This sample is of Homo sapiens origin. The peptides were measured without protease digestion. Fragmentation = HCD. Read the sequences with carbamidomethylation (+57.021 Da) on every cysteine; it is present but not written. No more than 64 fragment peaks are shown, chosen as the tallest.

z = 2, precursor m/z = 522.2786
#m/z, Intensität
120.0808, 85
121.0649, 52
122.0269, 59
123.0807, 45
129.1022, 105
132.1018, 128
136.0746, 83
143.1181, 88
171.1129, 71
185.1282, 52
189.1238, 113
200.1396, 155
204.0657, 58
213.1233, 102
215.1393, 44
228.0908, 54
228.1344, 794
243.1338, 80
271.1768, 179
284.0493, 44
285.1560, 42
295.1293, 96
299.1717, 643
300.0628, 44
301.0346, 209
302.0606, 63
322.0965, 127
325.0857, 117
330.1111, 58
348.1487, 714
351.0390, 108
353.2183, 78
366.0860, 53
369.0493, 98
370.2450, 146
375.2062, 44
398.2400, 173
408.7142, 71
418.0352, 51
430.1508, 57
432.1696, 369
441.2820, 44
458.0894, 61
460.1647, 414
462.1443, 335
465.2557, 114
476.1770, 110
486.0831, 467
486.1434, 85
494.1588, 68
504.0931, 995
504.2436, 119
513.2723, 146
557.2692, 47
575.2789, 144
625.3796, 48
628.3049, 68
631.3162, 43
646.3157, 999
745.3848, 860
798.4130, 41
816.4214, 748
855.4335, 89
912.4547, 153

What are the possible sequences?
GGLAVARDDGL (prob. 99%)

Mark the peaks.
132.10 is y1, 171.11 is y2-18, 185.13 is LA internal, 189.12 is y2, 200.14 is a3, 228.13 is b3, 271.18 is a4, 299.17 is b4, 370.25 is a5, 398.24 is b5, 408.71 is y8^2, 465.26 is y9^2, 513.27 is precursor-18^2, 557.27 is y5-18, 575.28 is y5, 625.38 is b7, 628.30 is y6-18, 646.32 is y6, 745.38 is y7, 798.41 is y8-18, 816.42 is y8, 855.43 is b9, 912.45 is b10